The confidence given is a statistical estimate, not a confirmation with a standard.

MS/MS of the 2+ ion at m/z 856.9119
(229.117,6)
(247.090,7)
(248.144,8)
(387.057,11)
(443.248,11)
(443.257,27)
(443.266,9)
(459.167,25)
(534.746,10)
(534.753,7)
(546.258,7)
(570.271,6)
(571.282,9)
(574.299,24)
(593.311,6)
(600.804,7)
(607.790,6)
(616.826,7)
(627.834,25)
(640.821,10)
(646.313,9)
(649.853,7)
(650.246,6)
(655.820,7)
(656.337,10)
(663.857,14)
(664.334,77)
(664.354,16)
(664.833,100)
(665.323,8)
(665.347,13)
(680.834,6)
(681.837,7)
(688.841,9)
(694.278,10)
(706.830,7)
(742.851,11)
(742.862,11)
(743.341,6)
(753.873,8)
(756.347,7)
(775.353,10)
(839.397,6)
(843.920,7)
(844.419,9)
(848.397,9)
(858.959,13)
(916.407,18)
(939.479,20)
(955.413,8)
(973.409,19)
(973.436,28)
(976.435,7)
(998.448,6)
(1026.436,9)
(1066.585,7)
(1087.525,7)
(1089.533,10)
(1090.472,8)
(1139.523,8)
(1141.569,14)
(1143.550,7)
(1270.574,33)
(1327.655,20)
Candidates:
1. VEDDITTDHIMPAGAK (90%)
Bond coverage: 7 of 15
Residues whose order the peaks leave open: V1-E2, D8-H9, P12-K16
Peak annotations:
229.117: b2
443.257: y5
459.167: b4
570.271: b10^2
571.282: y11^2
574.299: y6
627.834: y12^2
742.851: y14^2
756.347: b7-H2O
848.397: precursor-NH3^2
939.479: y9
998.448: a9
1026.436: b9
1139.523: b10
1141.569: y11
1270.574: b11

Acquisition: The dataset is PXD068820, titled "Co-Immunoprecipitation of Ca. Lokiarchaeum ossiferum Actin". Sample from Candidatus Lokiarchaeum ossiferum. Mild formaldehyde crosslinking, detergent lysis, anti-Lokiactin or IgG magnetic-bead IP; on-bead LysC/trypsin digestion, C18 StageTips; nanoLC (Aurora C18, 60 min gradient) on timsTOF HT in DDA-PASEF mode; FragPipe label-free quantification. Sample details: material: formaldehyde-crosslinked cell lysate; treatment: IgG beads (control); extract: immunoprecipitation, on-bead digest. The protease used was trypsin. MS instrument: timsTOF HT.